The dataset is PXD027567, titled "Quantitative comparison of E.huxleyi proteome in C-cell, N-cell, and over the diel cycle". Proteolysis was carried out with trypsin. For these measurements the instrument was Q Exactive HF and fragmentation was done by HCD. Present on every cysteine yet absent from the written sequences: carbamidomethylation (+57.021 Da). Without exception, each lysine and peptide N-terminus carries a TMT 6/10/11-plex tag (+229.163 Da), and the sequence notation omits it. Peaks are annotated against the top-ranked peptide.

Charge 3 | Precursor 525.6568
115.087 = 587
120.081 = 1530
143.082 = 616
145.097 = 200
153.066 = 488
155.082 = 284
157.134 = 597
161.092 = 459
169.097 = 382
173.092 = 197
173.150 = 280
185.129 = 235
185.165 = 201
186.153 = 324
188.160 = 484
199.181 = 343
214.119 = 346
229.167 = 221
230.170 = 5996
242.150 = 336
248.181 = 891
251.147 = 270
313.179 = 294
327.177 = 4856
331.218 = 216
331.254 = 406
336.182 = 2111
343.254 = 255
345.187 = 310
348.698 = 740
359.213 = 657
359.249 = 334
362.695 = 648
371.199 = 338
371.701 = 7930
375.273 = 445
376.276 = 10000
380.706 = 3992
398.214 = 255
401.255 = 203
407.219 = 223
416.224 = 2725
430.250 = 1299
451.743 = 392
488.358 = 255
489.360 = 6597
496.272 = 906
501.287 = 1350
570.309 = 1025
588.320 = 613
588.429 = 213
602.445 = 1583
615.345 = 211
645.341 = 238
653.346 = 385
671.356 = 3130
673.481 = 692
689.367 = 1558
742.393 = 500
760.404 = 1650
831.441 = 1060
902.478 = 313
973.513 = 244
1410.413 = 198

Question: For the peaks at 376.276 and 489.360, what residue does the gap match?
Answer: The gap comes to 113.084. The residue that fits is leucine or isoleucine (L/I), residue mass 113.084.

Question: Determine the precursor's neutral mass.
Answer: Applying (m/z − 1.00728) × 3 yields 1573.949 Da.

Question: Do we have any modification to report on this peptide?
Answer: No.

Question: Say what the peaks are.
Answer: 376.276 y1 +K | 489.360 y2 +L | 602.445 y3 +L | 673.481 y4 +A | 359.213 b1 +E | 430.250 b2 +A | 501.287 b3 +A | 588.320 b4 +S | 689.367 b5 +T | 760.404 b6 +A | 831.441 b7 +A | 902.478 b8 +A | 973.513 b9 +A | 359.249 y1-NH3 | 570.309 b4-H2O | 671.356 b5-H2O | 742.393 b6-H2O | 331.218 a1 | 115.087 internal AA-CO | 143.082 internal AA | 145.097 internal TA-CO | 155.082 internal TA-H2O | 157.134 internal AL-CO | 173.092 internal TA | 185.129 internal AL | 214.119 internal AAA | 230.170 intact tag

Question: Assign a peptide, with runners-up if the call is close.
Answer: EAASTAAAALLK 0.99

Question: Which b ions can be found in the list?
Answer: b1, b2, b3, b4, b5, b6, b7, b8 and b9.

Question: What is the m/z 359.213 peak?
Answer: The peak at m/z 359.213 belongs to b1, i.e. the first residue (E), charge 1+.

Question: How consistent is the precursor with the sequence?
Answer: Taking 525.6554 as the calculated m/z, the error equals +2.6 ppm.